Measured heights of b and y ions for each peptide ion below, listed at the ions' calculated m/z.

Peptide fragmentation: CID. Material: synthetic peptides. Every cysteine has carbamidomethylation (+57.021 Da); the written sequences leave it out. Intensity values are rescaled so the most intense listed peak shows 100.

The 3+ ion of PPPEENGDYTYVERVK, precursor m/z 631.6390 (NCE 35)
195.113 1 b2+
246.181 3 y2+
266.166 1 y4++
292.166 1 b3+
315.700 4 y5++
397.232 7 y6++
402.282 7 y3+
421.208 3 b4+
447.756 5 y7++
529.287 24 y8++
531.325 22 y4+
550.251 13 b5+
586.801 5 y9++
615.312 19 y10++
664.294 2 b6+
672.333 7 y11++
721.315 2 b7+
736.854 8 y12++
793.457 20 y6+
801.376 5 y13++
836.342 19 b8+
849.902 100 y14++
873.902 10 b15++
894.504 7 y7+
898.429 29 y15++
999.405 4 b9+
1057.568 1 y8+
1100.453 4 b10+
1172.595 1 y9+
1229.616 1 y10+
1263.516 2 b11+
1362.585 1 b12+
1491.627 1 b13+

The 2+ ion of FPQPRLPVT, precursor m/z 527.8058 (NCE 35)
219.134 1 y2+
245.128 7 b2+
313.674 1 b5++
316.187 4 y3+
370.216 2 b6++
373.187 10 b3+
405.745 3 y7++
418.742 7 b7++
429.271 2 y4+
454.272 100 y8++
468.277 69 b8++
585.372 2 y5+
626.341 2 b5+
682.425 73 y6+
739.425 10 b6+
810.483 25 y7+
836.478 1 b7+
907.536 2 y8+
935.546 9 b8+

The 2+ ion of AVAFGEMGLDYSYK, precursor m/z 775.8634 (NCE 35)
242.150 12 b3+
310.176 10 y2+
389.218 17 b4+
397.208 32 y3+
423.206 1 y7++
446.240 9 b5+
553.247 2 y9++
560.271 40 y4+
575.282 28 b6+
581.758 1 y10++
675.298 57 y5+
690.811 23 y12++
706.323 46 b7+
763.344 16 b8+
788.383 23 y6+
845.404 100 y7+
876.428 27 b9+
976.444 50 y8+
991.455 12 b10+
1105.487 14 y9+
1154.519 12 b11+
1162.509 50 y10+
1241.551 5 b12+
1309.577 13 y11+
1380.614 5 y12+
1404.614 1 b13+

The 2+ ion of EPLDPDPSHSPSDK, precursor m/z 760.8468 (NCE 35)
227.103 1 b2+
262.140 1 y2+
340.187 1 b3+
349.172 1 y3+
379.177 1 y7++
427.704 8 y8++
446.225 8 y4+
455.214 8 b4+
485.217 2 y9++
533.744 100 y10++
538.238 1 b10++
552.266 1 b5+
586.765 1 b11++
591.257 9 y11++
630.281 1 b12++
647.799 10 y12++
667.293 13 b6+
670.315 3 y6+
687.794 4 b13++
696.326 18 y13++
764.346 1 b7+
851.378 1 b8+
854.400 58 y8+
969.427 2 y9+
988.437 2 b9+
1066.480 66 y10+
1075.469 3 b10+
1172.522 1 b11+
1181.507 5 y11+
1259.554 1 b12+
1294.591 1 y12+
1374.581 2 b13+
1391.644 1 y13+

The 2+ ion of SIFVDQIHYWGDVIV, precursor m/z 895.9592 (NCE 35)
330.239 1 y3+
348.192 1 b3+
445.266 1 y4+
447.260 2 b4+
502.287 3 y5+
551.290 4 y9++
552.280 5 b9++
562.287 2 b5+
645.319 3 b10++
673.830 2 b11++
688.366 3 y6+
690.346 2 b6+
722.367 10 y12++
731.344 34 b12++
780.878 100 b13++
795.901 9 y13++
803.430 4 b7+
837.420 45 b14++
851.430 4 y7+
852.443 4 y14++
940.489 2 b8+
988.489 7 y8+
1101.573 2 y9+
1103.552 4 b9+
1229.631 2 y10+
1289.631 13 b10+
1344.658 3 y11+
1346.653 2 b11+
1443.727 5 y12+
1461.680 6 b12+
1560.748 21 b13+
1590.795 1 y13+
1673.832 1 b14+

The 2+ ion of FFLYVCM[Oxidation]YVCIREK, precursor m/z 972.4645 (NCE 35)
276.155 3 y2+
295.144 8 b2+
408.228 15 b3+
432.257 14 y3+
484.255 5 y7++
545.341 13 y4+
571.292 12 b4+
637.788 18 y9++
670.360 12 b5+
687.322 9 y10++
705.371 53 y5+
768.854 22 y11++
804.440 22 y6+
825.396 100 y12++
830.391 14 b6+
899.412 11 b13++
977.426 3 b7+
1114.538 11 y8+
1140.489 3 b8+
1239.558 13 b9+
1274.569 38 y9+
1373.637 17 y10+
1399.588 4 b10+
1512.672 5 b11+
1536.701 6 y11+
1649.785 1 y12+
1668.774 4 b12+
1796.853 1 y13+
1797.816 8 b13+